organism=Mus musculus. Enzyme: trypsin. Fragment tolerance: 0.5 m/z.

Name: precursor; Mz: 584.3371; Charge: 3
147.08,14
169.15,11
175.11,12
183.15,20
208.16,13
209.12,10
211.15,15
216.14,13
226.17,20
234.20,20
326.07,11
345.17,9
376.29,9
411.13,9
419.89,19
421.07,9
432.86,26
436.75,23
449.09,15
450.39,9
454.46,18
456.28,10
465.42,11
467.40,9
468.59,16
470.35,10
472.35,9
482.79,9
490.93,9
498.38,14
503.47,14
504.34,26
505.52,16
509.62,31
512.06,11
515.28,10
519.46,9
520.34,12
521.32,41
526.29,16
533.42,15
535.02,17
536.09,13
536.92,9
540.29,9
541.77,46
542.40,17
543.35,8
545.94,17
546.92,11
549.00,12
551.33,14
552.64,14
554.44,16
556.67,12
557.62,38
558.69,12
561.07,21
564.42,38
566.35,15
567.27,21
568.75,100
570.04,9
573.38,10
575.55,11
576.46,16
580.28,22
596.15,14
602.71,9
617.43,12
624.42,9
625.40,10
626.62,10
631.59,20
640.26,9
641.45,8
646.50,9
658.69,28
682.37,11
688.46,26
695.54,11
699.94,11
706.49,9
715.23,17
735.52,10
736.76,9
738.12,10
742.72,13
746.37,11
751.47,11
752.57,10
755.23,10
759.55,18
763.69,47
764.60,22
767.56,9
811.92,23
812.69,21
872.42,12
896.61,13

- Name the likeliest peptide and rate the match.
  #1 KPPIYKQHAALAAQSK (99%)

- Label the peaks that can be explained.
  763.69  y14++
541.77  y15+++
509.62  y14+++
504.34  y5
688.46  y7
234.20  y2
226.17  b2
759.55  y8 or b14++
147.08  y1
896.61  y9
216.14  y2-H2O
208.16  b2-H2O
617.43  y6
695.54  b13++
624.42  b11++

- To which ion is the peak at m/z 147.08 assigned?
  m/z 147.08 represents y1, namely the last residue (K), charge 1+.

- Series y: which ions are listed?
  y1, y2, y5, y6, y7, y9, y14 and y15.